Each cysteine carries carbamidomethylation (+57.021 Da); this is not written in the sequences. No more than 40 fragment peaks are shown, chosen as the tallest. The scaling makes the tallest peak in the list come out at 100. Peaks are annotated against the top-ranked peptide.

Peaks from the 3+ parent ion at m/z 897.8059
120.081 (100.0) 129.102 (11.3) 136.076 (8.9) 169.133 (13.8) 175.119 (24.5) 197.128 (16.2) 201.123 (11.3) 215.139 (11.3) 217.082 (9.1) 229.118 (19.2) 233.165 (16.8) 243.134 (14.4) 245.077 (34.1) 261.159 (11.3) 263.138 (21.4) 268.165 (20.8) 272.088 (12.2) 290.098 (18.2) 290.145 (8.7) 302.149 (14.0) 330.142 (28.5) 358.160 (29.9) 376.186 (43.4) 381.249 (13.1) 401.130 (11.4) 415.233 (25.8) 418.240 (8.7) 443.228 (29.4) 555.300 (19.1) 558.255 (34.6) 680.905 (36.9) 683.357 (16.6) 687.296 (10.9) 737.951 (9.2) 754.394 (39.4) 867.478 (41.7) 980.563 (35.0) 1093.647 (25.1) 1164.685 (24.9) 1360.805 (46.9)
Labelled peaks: y_1 (175.119), y_2 (290.145), y_3 (418.240), y_4 (555.300), y_5 (683.357), y_6 (754.394), y_7 (867.478), y_8 (980.563), y_9 (1093.647), y_10 (1164.685), y_12 (1360.805), y_12²⁺ (680.905), b_3 (330.142), b_4 (443.228), b_5 (558.255), b_6 (687.296), a_3 (302.149), a_4 (415.233), internal-PV-CO (169.133), internal-PV (197.128), internal-LD-CO (201.123), internal-EL-CO (215.139), internal-ES (217.082), internal-LD (229.118), internal-FL-CO (233.165), internal-EL (243.134), internal-DE (245.077), internal-FL (261.159), internal-PVA (268.165), internal-SSD-H2O (272.088), internal-SSD (290.098), internal-LDE (358.160), internal-FLD (376.186), internal-LPVA (381.249), F immonium (120.081)
Peptide call: (-17.03)-QAFLDELESSDLPVALLLAQHKDR - almost certain
Modifications: cyclisation to pyroglutamate on the N-terminus | Formula: C120H191N31O39 | Calculated monoisotopic mass: 2690.3915 Da | Error: +1.6 ppm | Explained intensity: 93% | Species: Homo sapiens | Residues whose order the peaks leave open: Q1-F3, L7-L12, P13-V14

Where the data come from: The sample is from Homo sapiens. Recorded for this sample: material: fibroblast cells; treatment: interleukin 1-beta; extract: nuclear protein fraction; method: data-dependent LC-MS/MS, Q Exactive, label-free. Protease used: trypsin. Acquired with HCD fragmentation.